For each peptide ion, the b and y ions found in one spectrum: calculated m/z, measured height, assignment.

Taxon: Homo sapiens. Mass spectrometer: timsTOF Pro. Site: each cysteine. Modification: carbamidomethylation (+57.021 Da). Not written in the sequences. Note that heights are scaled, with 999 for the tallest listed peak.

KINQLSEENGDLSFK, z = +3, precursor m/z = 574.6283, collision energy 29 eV
• 294.181[521] "y2"
• 342.706[171] "b6(2+)"
• 356.229[221] "b3"
• 381.213[507] "y3"
• 484.288[471] "b4"
• 494.297[471] "y4"
• 519.741[250] "y9(2+)"
• 557.280[414] "b10(2+)"
• 563.257[542] "y10(2+)"
• 597.372[792] "b5"
• 609.324[528] "y5"
• 666.346[778] "y6"
• 684.404[278] "b6"
• 780.389[999] "y7"
• 813.446[442] "b7"
• 909.431[200] "y8"
• 942.489[400] "b8"
• 1038.474[78] "y9"
• 1125.506[78] "y10"

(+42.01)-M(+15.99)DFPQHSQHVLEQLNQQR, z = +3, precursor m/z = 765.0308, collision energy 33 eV
• 303.178[344] "y2"
• 305.080[496] "b2"
• 431.236[407] "y3"
• 514.778[531] "y8(2+)"
• 545.279[338] "y4"
• 583.738[999] "b9(2+)"
• 633.272[434] "b10(2+)"
• 658.363[165] "y5"
• 689.814[172] "b11(2+)"
• 740.387[462] "y12(2+)"
• 754.335[682] "b12(2+)"
• 786.422[338] "y6"
• 808.916[427] "y13(2+)"
• 814.319[282] "b6"
• 818.365[379] "b13(2+)"
• 872.945[220] "y14(2+)"
• 915.464[489] "y7"
• 921.472[400] "y15(2+)"
• 995.957[269] "b16(2+)"
• 1028.548[455] "y8"
• 1052.520[200] "y17(2+)"
• 1166.468[248] "b9"
• 1265.537[76] "b10"

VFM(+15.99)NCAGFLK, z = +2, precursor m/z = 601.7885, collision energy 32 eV
• 247.144[207] "b2"
• 260.197[869] "y2"
• 394.180[573] "b3"
• 407.265[213] "y3"
• 464.287[656] "y4"
• 535.324[999] "y5"
• 668.253[378] "b5"
• 695.354[455] "y6"
• 796.312[124] "b7"
• 809.397[644] "y7"
• 956.433[633] "y8"
• 1103.501[177] "y9"

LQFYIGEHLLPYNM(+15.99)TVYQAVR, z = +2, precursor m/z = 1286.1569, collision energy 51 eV
• 345.224[538] "y3"
• 389.218[615] "b3"
• 552.282[373] "b4"
• 636.346[999] "y5"
• 665.366[549] "b5"
• 836.462[439] "y7"
• 851.430[593] "b7"
• 983.498[461] "y8"
• 988.489[692] "b8"
• 1101.573[560] "b9"
• 1214.657[549] "b10"
• 1357.657[604] "y11"